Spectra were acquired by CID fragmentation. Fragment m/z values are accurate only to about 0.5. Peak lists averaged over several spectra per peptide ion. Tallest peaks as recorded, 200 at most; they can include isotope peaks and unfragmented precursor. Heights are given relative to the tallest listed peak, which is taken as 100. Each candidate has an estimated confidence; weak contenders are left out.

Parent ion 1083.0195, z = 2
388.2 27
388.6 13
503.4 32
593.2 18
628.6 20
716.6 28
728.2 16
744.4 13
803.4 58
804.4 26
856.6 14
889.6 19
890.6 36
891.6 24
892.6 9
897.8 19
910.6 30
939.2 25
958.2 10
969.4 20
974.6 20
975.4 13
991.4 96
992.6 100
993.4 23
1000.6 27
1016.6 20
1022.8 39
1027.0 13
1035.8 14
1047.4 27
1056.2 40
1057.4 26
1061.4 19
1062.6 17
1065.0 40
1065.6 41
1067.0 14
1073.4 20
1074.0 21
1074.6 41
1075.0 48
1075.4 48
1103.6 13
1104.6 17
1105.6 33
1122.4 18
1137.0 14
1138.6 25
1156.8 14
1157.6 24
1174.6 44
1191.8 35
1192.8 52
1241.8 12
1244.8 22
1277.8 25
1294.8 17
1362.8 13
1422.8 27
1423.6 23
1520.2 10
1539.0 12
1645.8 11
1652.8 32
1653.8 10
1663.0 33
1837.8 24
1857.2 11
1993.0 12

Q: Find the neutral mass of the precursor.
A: From (m/z − 1.00728) × 2 we get 2164.024 Da.

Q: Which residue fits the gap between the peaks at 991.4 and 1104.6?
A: Delta = 113.2; match: leucine or isoleucine (L/I) (residue mass 113.1).

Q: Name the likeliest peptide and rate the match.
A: NITALDDSGSSITSSNVDNVR
Est. probability: 99%

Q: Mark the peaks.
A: 388.2 y3 | 503.4 y4 | 716.6 y6 | 803.4 y7 | 890.6 y8 | 991.4 y9 | 1104.6 y10 | 1191.8 y11 | 1422.8 y14 | 1652.8 y16 | 628.6 b6 | 974.6 b10 | 1061.4 b11 | 1174.6 b12 | 1362.8 b14 | 1663.0 b17 | 1156.8 b12-H2O | 1157.6 b12-NH3 | 1645.8 b17-NH3 | 1074.0 precursor-H2O 2+ | 1075.0 precursor-NH3 2+ | 804.4 y7 isotope | 891.6 y8 isotope | 975.4 b10 isotope | 1653.8 y16 isotope

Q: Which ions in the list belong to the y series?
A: y3, y4, y6, y7, y8, y9, y10, y11, y14 and y16.

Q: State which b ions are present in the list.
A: b6, b10, b11, b12, b14 and b17.

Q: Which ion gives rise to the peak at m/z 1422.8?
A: For m/z 1422.8, the assignment is y14: the last 14 residues (SGSSITSSNVDNVR), charge 1+.